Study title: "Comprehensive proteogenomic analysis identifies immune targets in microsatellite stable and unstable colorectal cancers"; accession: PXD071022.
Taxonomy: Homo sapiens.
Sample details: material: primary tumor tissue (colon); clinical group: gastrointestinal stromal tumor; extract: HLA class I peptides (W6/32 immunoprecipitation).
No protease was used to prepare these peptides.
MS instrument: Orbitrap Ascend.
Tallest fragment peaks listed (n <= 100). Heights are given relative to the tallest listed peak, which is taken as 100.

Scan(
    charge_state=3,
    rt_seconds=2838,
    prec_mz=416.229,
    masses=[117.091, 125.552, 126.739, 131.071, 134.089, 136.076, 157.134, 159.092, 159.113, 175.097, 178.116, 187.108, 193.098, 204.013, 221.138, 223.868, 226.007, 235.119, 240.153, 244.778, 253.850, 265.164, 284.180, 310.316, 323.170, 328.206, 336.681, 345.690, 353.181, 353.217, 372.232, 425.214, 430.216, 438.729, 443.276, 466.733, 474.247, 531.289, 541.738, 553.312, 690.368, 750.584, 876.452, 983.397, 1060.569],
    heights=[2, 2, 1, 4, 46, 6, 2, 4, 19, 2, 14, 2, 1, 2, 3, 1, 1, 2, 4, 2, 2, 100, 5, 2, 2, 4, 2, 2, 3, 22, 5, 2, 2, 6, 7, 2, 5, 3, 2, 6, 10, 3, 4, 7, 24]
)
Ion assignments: 136.076 -> imm. Y | 159.092 -> imm. W | 159.113 -> a2 | 187.108 -> b2 | 336.681 -> y5-18^2+ | 345.690 -> y5^2+ | 353.217 -> b4-18 | 430.216 -> y6-17^2+ | 438.729 -> y6^2+ | 474.247 -> y7^2+ | 553.312 -> y4 | 690.368 -> y5 | 876.452 -> y6 | 1060.569 -> y8
Candidate sequences:
#1 SVLAWHSRYK 99%
Share of listed intensity explained: 32% | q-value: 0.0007 | Source protein: NAD-capped RNA hydrolase NUDT12 (NUDT12, Q9BQG2) | Taxon: Homo sapiens | Stretches of unproven order: S1-V2, S7-K10